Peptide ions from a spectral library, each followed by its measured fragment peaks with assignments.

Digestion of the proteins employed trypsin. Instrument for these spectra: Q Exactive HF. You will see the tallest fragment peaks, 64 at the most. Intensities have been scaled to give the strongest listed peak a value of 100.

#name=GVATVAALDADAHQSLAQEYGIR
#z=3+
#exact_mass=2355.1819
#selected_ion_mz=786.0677
# Product m/z,Rel. Int.,annotation
173.092,13,int(AT)
173.128,14,
175.119,20,y1
183.113,13,
185.165,10,
201.124,15,
228.134,22,b3
229.093,7,
254.150,17,int(VAT-H2O)
272.159,10,int(VAT)
284.160,9,
311.171,43,b4-H2O
329.182,21,b4
339.202,7,
343.198,9,int(ATVA)
345.225,11,y3
371.192,7,int(AALD)
382.206,8,
382.246,7,
410.240,33,b5-H2O
412.220,6,
481.278,13,b6-H2O
499.288,10,b6
508.290,17,y4
552.312,8,b7-H2O
583.326,7,
605.299,10,
629.340,11,
637.326,11,y5
651.333,20,y11²⁺
654.370,11,
686.850,18,y12²⁺
744.363,9,y13²⁺
765.379,20,
779.886,22,y14²⁺
836.427,29,y7
837.403,41,y15²⁺
893.413,8,
893.940,35,y16²⁺
920.945,10,y17-NH3²⁺
929.459,53,y17²⁺
949.508,18,y8
955.977,8,y18-H2O²⁺
956.476,15,y18-H2O²⁺ isotope
956.963,11,
964.978,100,y18²⁺
971.546,9,
980.449,9,
1014.511,34,y19²⁺
1028.562,24,
1036.542,49,y9
1059.584,10,
1065.038,15,y20²⁺
1099.607,9,
1100.569,14,
1101.051,16,
1144.574,7,
1147.592,10,
1156.625,25,
1164.598,48,y10
1257.678,18,
1301.662,28,y11
1372.697,12,y12
1487.730,9,y13
END
Assignment confidence: 99%

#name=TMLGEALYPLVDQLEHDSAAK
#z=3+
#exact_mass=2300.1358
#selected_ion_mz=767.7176
# Product m/z,Rel. Int.,annotation
171.113,9,int(LG)
175.119,7,
183.149,10,int(PL-CO)
185.129,7,int(AL)
185.166,6,
187.071,9,int(GE)
199.180,5,
201.087,10,int(EA)
203.085,13,
205.100,93,a2
211.145,13,int(PL)
217.137,6,
218.150,6,y2
233.095,74,b2
249.159,7,int(LY-CO)
258.108,33,int(GEA)
277.156,5,int(LY)
300.155,9,int(LGE)
310.212,5,int(PLV)
314.171,6,int(EAL)
316.170,14,
326.172,6,
343.199,9,
346.178,7,b3
371.191,29,int(QLE)
376.220,10,y4
421.168,6,
425.240,8,int(PLVD)
484.280,7,
489.233,10,
491.241,9,y5
506.262,10,
534.255,10,
606.798,7,y11²⁺
628.305,14,y6
647.339,7,
663.335,5,y12²⁺
703.357,5,y13-NH3²⁺
711.864,88,y13²⁺
757.345,11,y7
758.358,5,
793.396,45,y14²⁺
849.940,9,y15²⁺
859.411,8,
870.432,10,y8
885.463,9,y16²⁺
932.485,5,
978.490,9,y18²⁺
981.473,8,y9-NH3
998.492,11,y9
1021.511,7,
1035.033,5,y19²⁺
1047.518,8,
1108.552,32,
1113.515,29,y10
1205.574,6,
1212.583,18,y11
1221.644,13,
1276.612,7,
1325.674,9,y12
1404.707,6,y13-H2O
1405.723,7,
1422.721,100,y13
1585.785,15,y14
END
Assignment confidence: 99%

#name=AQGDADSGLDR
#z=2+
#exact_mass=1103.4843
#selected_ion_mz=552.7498
# Product m/z,Rel. Int.,annotation
84.081,11,
86.097,16,imm. L/I
87.056,4,
89.071,43,
101.071,3,imm. Q
110.072,5,
120.081,3,
129.103,26,
130.087,6,
145.097,5,
147.113,15,
155.081,3,
166.050,10,
172.108,4,a2
173.091,3,
175.119,31,y1
183.076,41,b2-NH3
190.052,3,
200.103,56,b2
240.097,4,b3-NH3
257.124,3,b3
284.087,4,
290.147,3,y2
355.125,5,b4-NH3
460.251,4,y4
508.227,20,y10-H2O²⁺
521.286,5,
535.232,15,
543.768,4,
547.283,41,y5
627.865,4,
662.313,19,y6
733.347,32,y7
848.374,10,y8
888.375,4,y9-NH3
905.397,100,y9
1016.424,11,y10-NH3
END
Assignment confidence: 99%

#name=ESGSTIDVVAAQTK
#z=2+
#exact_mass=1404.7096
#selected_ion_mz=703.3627
# Product m/z,Rel. Int.,annotation
102.056,4,a1
117.066,8,int(SG-CO)
126.055,5,
129.103,7,y1-H2O
143.081,4,int(AA)
145.061,4,int(SG)
147.113,7,y1
153.066,18,
171.077,19,
173.129,8,
181.060,10,
189.087,14,a2
199.071,15,b2-H2O
201.123,13,int(ID-CO)
210.087,12,
217.082,9,b2
224.140,3,
228.098,8,
229.119,10,int(ID)
248.161,17,y2
256.092,7,b3-H2O
274.104,5,b3
297.119,6,
315.130,12,
316.151,4,
325.113,10,
327.166,4,
328.188,7,int(IDV)
343.125,13,b4-H2O
358.206,8,y3-H2O
359.194,8,y3-NH3
376.219,15,y3
396.187,2,
398.167,4,
399.224,4,
408.151,31,
414.200,4,
416.175,2,
426.160,33,
444.173,13,b5-H2O
447.256,27,y4
470.261,6,
479.224,4,
497.235,5,
518.293,51,y5
525.230,17,
533.264,5,
543.240,8,
617.361,51,y6
622.249,6,
640.255,4,
658.265,7,
730.444,26,
749.344,5,
771.350,5,b8-H2O
827.469,4,
845.472,100,
850.388,7,
944.540,40,y9
1006.472,5,
1045.587,22,y10
1077.517,4,
1132.616,5,y11
1189.637,11,y12
END
Assignment confidence: 99%

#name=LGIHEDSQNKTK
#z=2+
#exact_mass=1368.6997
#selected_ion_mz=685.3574
# Product m/z,Rel. Int.,annotation
110.071,51,imm. H
129.102,38,y1-H2O
147.112,6,y1
226.119,6,
230.150,9,y2-H2O
240.093,5,
243.146,6,int(NK)
248.161,37,y2
267.109,15,int(HE)
302.530,9,
355.071,5,
356.070,6,
359.029,16,
376.255,6,y3
393.259,16,a4
421.256,17,b4
429.088,6,
430.087,9,
470.710,5,
490.301,6,y4
522.295,5,
534.757,5,y9-H2O²⁺
535.252,6,y9-NH3²⁺
543.761,100,y9²⁺
550.298,18,b5
561.779,5,b10²⁺
581.288,7,
600.306,22,y10²⁺
612.305,21,b11²⁺
628.819,30,y11²⁺
665.324,19,b6
676.353,21,precursor-H2O²⁺
676.847,37,precursor-NH3²⁺
705.386,21,y6
752.356,5,b7
820.419,28,y7
839.366,6,
880.420,7,b8
949.456,50,y8
994.460,9,b9
1086.521,24,y9
1122.565,9,b10
END
Assignment confidence: 99%